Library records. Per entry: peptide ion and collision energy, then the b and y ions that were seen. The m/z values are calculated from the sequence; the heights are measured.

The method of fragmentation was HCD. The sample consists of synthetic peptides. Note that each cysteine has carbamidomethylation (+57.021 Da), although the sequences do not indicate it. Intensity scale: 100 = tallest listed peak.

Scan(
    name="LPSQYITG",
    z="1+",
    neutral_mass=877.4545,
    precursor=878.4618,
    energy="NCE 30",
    peakList={589.298: (100, "b5"), 426.235: (48, "b4"), 702.382: (28, "b6"), 211.144: (18, "b2"), 765.378: (11, "y7"), 298.176: (9, "b3"), 803.430: (6, "b7"), 177.087: (5, "y2"), 290.171: (2, "y3"), 581.293: (2, "y5")}
)

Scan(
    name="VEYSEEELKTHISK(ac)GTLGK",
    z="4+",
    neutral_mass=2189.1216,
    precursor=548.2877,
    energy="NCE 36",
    peakList={732.425: (100, "y7"), 899.981: (97, "y16 2+"), 229.118: (83, "b2"), 204.134: (62, "y2"), 147.113: (58, "y1"), 791.944: (57, "y14 2+"), 856.465: (45, "y15 2+"), 1083.616: (43, "y10"), 982.568: (41, "y9"), 845.509: (39, "y8"), 475.287: (38, "y5"), 727.422: (37, "y13 2+"), 317.218: (34, "y3"), 662.901: (34, "y12 2+"), 606.359: (33, "y11 2+"), 600.323: (26, "y16 3+"), 645.393: (23, "y6"), 1211.711: (17, "y11"), 542.311: (8, "y10 2+"), 418.266: (7, "y4"), 571.312: (7, "y15 3+"), 159.113: (5, "y3 2+"), 442.270: (5, "y12 3+")}
)

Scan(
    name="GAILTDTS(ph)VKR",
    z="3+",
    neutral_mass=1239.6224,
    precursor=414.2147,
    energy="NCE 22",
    peakList={500.247: (100, "y8 2+"), 443.705: (80, "y7 2+"), 556.789: (29, "y9 2+"), 242.150: (25, "b3"), 129.066: (10, "b2"), 886.403: (8, "y7"), 393.181: (7, "y6 2+"), 785.355: (6, "y6"), 335.668: (5, "y5 2+"), 175.119: (3, "y1"), 355.234: (3, "b4"), 670.328: (3, "y5"), 303.214: (2, "y2"), 402.282: (2, "y3"), 569.281: (2, "y4"), 999.487: (1, "y8")}
)

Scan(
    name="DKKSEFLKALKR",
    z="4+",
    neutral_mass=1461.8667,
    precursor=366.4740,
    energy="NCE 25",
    peakList={438.295: (100, "y7 2+"), 364.761: (62, "y6 2+"), 487.335: (62, "y4"), 244.171: (50, "y4 2+"), 303.214: (50, "y2"), 407.256: (50, "y10 3+"), 416.298: (50, "y3"), 308.219: (38, "y5 2+"), 449.954: (38, "y11 3+"), 175.119: (25, "y1"), 292.532: (25, "y7 3+"), 546.332: (25, "y9 2+"), 208.653: (12, "y3 2+"), 349.866: (12, "b9 3+"), 364.557: (12, "y9 3+"), 615.430: (12, "y5")}
)

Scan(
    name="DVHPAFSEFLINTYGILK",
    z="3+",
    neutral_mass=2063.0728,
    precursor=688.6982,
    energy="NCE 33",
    peakList={808.456: (100, "y7"), 1030.463: (92, "b9"), 883.394: (79, "b8"), 921.540: (62, "y8"), 1143.547: (45, "b10"), 694.413: (29, "y6"), 352.162: (27, "b3"), 593.366: (21, "y5"), 667.320: (20, "b6"), 260.197: (19, "y2"), 430.302: (18, "y4"), 1034.625: (14, "y9"), 147.113: (13, "y1"), 520.251: (10, "b5"), 754.352: (8, "b7"), 515.735: (6, "b9 2+"), 572.277: (5, "b10 2+"), 373.281: (4, "y3"), 442.201: (4, "b8 2+"), 1256.631: (4, "b11"), 1181.693: (3, "y10"), 449.214: (2, "b4"), 461.274: (2, "y8 2+")}
)

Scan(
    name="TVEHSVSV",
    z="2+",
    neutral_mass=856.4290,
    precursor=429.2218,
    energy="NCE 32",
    peakList={205.118: (100, "y2"), 118.086: (82, "y1"), 554.257: (65, "b5"), 467.225: (36, "b4"), 201.123: (29, "b2"), 740.357: (20, "b7"), 653.325: (17, "b6"), 657.320: (17, "y6"), 277.632: (6, "b5 2+"), 528.278: (6, "y5"), 756.389: (6, "y7"), 330.166: (4, "b3"), 370.682: (2, "b7 2+")}
)